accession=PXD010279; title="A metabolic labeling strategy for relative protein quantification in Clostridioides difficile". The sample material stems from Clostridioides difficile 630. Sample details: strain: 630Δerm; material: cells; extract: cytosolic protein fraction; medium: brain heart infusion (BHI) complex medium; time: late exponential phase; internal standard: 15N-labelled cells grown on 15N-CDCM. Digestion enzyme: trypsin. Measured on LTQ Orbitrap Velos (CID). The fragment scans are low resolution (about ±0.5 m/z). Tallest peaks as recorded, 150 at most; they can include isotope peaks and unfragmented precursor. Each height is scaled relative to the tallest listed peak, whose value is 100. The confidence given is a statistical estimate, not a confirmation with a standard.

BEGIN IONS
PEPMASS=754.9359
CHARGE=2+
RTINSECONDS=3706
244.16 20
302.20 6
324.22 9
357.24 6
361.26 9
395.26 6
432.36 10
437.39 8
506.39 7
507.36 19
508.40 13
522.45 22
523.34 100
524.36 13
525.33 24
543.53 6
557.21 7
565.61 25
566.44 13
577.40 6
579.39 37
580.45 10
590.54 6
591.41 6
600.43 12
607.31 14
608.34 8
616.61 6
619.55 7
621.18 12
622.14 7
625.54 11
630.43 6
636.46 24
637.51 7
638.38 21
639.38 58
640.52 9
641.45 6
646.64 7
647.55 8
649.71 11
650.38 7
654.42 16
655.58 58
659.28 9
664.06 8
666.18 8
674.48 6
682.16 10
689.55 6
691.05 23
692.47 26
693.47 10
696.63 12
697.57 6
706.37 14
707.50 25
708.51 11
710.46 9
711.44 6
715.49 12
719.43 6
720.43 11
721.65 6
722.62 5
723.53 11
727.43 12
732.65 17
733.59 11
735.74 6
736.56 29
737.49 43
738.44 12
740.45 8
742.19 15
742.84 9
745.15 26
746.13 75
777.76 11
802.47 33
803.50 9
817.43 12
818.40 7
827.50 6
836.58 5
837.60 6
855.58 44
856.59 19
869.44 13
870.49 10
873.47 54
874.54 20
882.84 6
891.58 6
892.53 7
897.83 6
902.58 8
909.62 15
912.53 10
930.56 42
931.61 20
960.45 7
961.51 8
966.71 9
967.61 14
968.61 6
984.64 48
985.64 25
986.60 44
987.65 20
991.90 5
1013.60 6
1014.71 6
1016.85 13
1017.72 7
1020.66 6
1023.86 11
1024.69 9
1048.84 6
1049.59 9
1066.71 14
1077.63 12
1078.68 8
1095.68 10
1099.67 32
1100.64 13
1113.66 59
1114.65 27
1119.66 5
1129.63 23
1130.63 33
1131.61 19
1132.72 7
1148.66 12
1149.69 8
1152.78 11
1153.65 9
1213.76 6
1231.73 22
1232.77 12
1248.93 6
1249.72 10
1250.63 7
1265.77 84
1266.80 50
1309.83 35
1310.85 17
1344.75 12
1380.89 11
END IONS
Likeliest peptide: KAPILLASDNEIPK
How sure: 99%
Could also be: -
Theoretical neutral mass: 1507.8610 Da
Mass error: -2.5 ppm
Order not fixed by the main ion series: P3-I4, N10-E11, P13-K14
What each peak is:
| m/z | ion |
|---|---|
| 523.34 | b5 |
| 1265.77 | b12 |
| 746.13 | precursor-H2O²⁺ |
| 655.58 | y12²⁺ |
| 873.47 | y8 |
| 1266.80 | b12+i |
| 986.60 | y9 |
| 1309.83 | y12 |
| 802.47 | y7 |
| 1099.67 | y10 |
| 707.50 | b7 |
| 636.46 | b6 |
| 691.05 | y13²⁺ |
| 244.16 | y2 |
| 874.54 | y8+i |
| 987.65 | y9+i |
| 1310.85 | y12+i |
| 909.62 | b9 |
| 524.36 | b5+i |
| 1100.64 | y10+i |
| 600.43 | y5 |
| 715.49 | y6 |
| 1344.75 | b13-H2O |
| 1380.89 | y13 |
| 1152.78 | b11 |
| 708.51 | b7+i |
| 1153.65 | b11+i |
| 803.50 | y7+i |
| 437.39 | y8²⁺ |
| 892.53 | b9-NH3 |
| 506.39 | b5-NH3 |
| 619.55 | b6-NH3 |
| 637.51 | b6+i |
| 357.24 | y3 |
| 689.55 | b7-H2O |
| 891.58 | b9-H2O |